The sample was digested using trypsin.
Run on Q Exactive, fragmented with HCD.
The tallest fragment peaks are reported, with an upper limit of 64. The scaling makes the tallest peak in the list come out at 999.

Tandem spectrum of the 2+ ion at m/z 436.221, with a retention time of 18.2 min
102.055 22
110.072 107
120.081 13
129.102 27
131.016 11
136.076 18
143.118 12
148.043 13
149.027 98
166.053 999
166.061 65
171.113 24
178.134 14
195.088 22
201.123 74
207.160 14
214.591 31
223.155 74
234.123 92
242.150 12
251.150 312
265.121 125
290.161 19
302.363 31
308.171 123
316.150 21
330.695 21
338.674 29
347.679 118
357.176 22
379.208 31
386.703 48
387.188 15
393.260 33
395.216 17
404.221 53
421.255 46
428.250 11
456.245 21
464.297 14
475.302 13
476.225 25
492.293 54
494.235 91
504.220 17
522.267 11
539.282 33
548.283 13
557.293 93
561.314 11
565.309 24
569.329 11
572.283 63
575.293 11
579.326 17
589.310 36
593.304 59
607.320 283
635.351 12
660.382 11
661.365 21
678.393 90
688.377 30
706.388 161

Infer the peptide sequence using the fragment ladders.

The 2+ precursor at m/z 436.221 corresponds to a neutral mass of 870.427 Da.

b series, N-terminal end first, starting from the mass of a proton (1.007):
b2 251.150: +250.143 = tentatively H + L/I, order unknown
b3 308.171: +57.021 = G
b4 421.255: +113.084 = L/I
b5 492.293: +71.038 = A
b6 607.320: +115.027 = D
b7 706.388: +99.068 = V
From the last b ion to the whole peptide (MH+ - H2O): 147.04 = M(+15.99)

That gives [250.143]GLADVM(ox); these steps do not settle the rest. Read L as L or I.

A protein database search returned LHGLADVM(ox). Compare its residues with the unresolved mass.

250.143: LH, 250.143 by calculation
Its calculated mass is 870.427 Da, and the precursor gives 870.427.

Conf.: 0.99
Marked peaks:
  102.055 y1-CH4SO
  110.072 immonium H
  143.118 internal GL-CO
  148.043 y1-H2O
  166.053 y1
  171.113 internal GL
  195.088 internal HG
  201.123 y2-CH4SO
  223.155 a2
  242.150 internal GLA
  251.150 b2
  265.121 y2
  290.161 b3-H2O
  308.171 b3
  316.150 y3-CH4SO
  357.176 internal GLAD
  379.208 internal HGLA
  387.188 y4-CH4SO
  393.260 a4
  404.221 prec-CH4SO 2+
  421.255 b4
  464.297 a5
  492.293 b5
  557.293 y6-CH4SO
  579.326 a6
  589.310 b6-H2O
  607.320 b6
  678.393 a7
  688.377 b7-H2O
  706.388 b7